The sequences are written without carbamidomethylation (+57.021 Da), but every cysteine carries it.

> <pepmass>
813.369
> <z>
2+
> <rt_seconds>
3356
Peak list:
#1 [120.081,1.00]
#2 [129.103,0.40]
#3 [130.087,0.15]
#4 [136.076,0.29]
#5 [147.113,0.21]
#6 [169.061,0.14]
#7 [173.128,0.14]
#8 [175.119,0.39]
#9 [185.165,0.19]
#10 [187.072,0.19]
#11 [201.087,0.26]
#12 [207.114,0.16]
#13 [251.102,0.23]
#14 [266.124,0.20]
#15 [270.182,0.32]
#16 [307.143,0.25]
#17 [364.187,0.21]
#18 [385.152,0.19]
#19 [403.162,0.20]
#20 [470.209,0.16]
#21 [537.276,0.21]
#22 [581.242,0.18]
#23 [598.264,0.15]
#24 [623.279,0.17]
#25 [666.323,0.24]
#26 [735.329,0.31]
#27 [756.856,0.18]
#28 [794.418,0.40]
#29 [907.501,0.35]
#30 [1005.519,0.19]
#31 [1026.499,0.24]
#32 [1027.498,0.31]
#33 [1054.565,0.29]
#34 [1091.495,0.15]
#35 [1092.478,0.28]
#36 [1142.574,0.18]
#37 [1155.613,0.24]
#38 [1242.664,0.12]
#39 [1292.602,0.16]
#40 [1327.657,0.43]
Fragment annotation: y1 147.113 | y2 307.143 | y3 470.209 | y4 598.264 | y5 735.329 | y8 1092.478 | y10 1292.602 | b2 187.072 | y1-H2O 129.103 | y1-NH3 130.087 | y4-NH3 581.242 | b2-H2O 169.061 | b4-H2O 403.162 | imm(F) 120.081 | imm(Y) 136.076
Ranking:
1. EGFSLDEIHQYCK (firm, 99%)
Chemical formula: C71H104N18O24S; Intensity explained: 41%; Cleavages seen: 8 of 12; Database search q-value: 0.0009; Precursor neutral mass: 1624.723 Da

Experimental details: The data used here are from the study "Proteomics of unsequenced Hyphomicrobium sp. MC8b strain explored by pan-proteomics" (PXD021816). The sample derives from Hyphomicrobium sp. MC8b. The sample: strain: MC8b; material: cells; medium: mineral minimal medium; time: exponential phase; genome: PRJEB40967. The proteins underwent trypsin digestion. These spectra were measured on Q Exactive HF.